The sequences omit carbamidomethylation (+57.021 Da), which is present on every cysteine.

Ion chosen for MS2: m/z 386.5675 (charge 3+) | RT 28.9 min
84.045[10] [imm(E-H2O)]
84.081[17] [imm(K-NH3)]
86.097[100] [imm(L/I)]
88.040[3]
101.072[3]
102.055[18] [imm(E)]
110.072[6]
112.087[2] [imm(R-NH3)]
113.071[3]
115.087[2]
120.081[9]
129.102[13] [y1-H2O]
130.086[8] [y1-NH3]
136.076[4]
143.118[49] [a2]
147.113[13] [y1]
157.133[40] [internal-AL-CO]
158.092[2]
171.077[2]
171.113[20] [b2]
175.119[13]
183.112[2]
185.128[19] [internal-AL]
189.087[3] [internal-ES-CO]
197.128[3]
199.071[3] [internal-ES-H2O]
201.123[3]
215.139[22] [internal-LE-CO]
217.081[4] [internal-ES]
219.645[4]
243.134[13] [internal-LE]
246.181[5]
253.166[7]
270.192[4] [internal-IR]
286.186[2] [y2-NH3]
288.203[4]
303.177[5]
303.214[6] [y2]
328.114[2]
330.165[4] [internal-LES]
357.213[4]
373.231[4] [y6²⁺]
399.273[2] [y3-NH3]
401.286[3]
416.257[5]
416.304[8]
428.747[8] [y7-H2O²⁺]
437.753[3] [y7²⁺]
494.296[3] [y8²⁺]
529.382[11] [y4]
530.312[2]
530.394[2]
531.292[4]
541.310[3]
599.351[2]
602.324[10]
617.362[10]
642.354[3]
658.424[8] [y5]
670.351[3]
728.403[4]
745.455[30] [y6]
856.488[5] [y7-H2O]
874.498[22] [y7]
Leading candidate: VALESEIIRK, probability 99%
Molecular formula: C51H92N14O16; Calculated mass: 1156.6816 Da; Cleavages seen: 7 of 9; Organism: Phaeodactylum tricornutum; Measured neutral mass: 1156.681 Da; Order not shown by the fragments: V1-A2

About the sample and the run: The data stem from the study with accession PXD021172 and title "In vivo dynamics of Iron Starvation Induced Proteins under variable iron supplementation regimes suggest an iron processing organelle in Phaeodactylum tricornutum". The sample derives from Phaeodactylum tricornutum. The sample was digested using trypsin. Measurements were performed with Q Exactive Plus as the instrument.